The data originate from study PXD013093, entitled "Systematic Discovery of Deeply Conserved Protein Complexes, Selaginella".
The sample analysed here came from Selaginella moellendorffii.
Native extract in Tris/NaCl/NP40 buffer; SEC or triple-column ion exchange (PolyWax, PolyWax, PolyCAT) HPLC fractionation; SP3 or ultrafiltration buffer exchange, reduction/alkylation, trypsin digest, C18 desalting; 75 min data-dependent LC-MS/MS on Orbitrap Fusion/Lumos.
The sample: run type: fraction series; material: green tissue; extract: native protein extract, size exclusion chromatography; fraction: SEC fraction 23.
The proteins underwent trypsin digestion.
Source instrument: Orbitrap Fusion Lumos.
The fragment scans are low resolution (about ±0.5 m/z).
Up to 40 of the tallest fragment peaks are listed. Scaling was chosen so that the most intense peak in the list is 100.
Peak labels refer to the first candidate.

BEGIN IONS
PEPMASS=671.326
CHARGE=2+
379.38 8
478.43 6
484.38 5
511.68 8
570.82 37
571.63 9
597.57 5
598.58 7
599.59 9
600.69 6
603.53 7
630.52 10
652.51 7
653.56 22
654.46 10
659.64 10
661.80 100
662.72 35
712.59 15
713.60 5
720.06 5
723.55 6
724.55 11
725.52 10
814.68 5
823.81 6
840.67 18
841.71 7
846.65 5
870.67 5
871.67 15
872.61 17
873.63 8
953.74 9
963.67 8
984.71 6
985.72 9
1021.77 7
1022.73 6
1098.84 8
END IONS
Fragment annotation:
y3 +GFR	379.38
y4 +V	478.43
y6 +SF	712.59
y7 +Q	840.67
y8 +L	953.74
b6	630.52
b9 +SFV	963.67
b5-H2O	484.38
b8-H2O	846.65
y6 isotope	713.60
y7 isotope	841.71
Best candidate: DDGTLQSFVGFR
Confidence: 90%
PTMs: none; Elemental formula: C59H88N16O20; Calculated monoisotopic mass: 1340.6361 Da; Matched intensity: 20%; Backbone bonds with an ion: 5 of 11; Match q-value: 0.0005; Observed mass: 1340.637 Da; Order not shown by the fragments: D1-T4, S7-F8, G10-R12